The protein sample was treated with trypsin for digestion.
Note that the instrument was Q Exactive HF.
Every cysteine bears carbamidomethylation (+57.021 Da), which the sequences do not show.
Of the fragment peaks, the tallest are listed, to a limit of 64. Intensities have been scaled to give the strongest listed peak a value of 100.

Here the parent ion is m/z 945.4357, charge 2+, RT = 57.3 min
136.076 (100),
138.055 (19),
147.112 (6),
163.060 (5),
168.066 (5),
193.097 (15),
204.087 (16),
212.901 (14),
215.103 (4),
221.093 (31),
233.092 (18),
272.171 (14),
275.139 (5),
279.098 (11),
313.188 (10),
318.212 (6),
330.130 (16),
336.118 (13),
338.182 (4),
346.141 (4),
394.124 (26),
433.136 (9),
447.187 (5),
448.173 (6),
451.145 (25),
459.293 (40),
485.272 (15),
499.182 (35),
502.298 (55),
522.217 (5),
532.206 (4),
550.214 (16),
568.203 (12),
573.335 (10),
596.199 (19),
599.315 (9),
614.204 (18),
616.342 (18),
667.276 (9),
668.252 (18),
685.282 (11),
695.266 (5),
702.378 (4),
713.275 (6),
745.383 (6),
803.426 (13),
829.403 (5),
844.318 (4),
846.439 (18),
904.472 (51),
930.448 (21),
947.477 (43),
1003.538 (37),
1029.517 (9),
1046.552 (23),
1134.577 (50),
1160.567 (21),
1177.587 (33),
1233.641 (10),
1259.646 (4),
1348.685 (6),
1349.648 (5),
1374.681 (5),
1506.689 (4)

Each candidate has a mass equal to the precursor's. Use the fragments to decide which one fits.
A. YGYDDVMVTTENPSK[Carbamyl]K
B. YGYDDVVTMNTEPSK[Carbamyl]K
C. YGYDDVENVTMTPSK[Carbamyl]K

YGYDDVMVTTENPSK[Carbamyl]K, labeled A.

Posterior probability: 90%
Peak annotations:
ion	m/z
imm. Y	136.076
y1	147.112
a2	193.097
int DV	215.103
b2	221.093
int YD	279.098
y2	318.212
int DDV	330.130
int GYD	336.118
int DVM	346.141
int YDD	394.124
int GYDD	451.145
y4-NH3	485.272
b4	499.182
y4	502.298
b5-H2O	596.199
y5-NH3	599.315
b5	614.204
y5	616.342
a6	685.282
b6-H2O	695.266
b6	713.275
y6	745.383
y7-NH3	829.403
b7	844.318
y7	846.439
y8-NH3	930.448
y8	947.477
y9-NH3	1029.517
y9	1046.552
y10-NH3	1160.567
y10	1177.587
y11-NH3	1259.646
y13	1506.689